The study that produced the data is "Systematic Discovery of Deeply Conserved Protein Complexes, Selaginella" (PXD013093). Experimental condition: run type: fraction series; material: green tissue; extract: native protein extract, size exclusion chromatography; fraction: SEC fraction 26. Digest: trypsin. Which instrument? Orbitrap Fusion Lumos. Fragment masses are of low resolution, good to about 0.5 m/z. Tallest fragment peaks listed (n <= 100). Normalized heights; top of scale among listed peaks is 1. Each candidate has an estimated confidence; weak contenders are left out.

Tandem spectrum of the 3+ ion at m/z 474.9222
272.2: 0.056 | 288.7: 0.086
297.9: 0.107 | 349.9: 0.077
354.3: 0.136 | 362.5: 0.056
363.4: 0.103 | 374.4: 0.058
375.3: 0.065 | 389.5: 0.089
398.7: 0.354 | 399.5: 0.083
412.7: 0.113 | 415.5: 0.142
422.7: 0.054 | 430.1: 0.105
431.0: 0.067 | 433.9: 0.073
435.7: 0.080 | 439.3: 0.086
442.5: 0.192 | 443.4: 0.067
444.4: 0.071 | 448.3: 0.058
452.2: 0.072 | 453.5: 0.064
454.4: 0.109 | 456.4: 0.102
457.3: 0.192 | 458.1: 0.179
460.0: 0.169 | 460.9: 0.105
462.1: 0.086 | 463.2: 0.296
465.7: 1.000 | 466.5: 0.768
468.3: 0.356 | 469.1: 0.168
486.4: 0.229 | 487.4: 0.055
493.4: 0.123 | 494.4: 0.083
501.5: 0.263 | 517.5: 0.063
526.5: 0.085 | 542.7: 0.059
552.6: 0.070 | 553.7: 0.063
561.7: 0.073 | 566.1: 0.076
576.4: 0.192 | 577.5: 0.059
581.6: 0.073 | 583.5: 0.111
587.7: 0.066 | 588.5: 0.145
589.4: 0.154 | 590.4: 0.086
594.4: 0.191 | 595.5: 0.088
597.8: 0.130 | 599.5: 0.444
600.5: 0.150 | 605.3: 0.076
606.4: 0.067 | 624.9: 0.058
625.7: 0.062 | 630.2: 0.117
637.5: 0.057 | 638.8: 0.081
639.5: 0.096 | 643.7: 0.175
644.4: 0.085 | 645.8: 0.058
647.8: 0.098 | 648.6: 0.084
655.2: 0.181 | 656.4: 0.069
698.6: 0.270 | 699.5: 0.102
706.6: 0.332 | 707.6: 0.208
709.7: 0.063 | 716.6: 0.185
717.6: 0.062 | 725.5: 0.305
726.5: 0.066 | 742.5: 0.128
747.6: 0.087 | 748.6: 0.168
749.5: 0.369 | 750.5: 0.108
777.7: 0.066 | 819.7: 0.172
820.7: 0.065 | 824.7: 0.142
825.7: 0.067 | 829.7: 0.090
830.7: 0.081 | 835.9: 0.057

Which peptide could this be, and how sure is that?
{"HGAQVTMVLTTHK": 0.99}

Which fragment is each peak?
| m/z | ion |
|---|---|
| 486.4 | y4+ |
| 599.5 | y5+ +L |
| 698.6 | y6+ +V |
| 349.9 | y6++ |
| 415.5 | y7++ +M |
| 465.7 | y8++ +T |
| 643.7 | y12++ |
| 493.4 | b5+ |
| 594.4 | b6+ +T |
| 297.9 | b6++ |
| 725.5 | b7+ +M |
| 363.4 | b7++ |
| 487.4 | y4+ isotope |
| 595.5 | b6+ isotope |
| 600.5 | y5+ isotope |
| 699.5 | y6+ isotope |
| 726.5 | b7+ isotope |

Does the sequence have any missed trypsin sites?
Missed sites: 0.

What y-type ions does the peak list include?
y4, y5, y6, y7, y8 and y12.

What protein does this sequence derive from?
hydroxyacylglutathione hydrolase (SELMODRAFT_149526, D8RSK7), residues 43 to 55.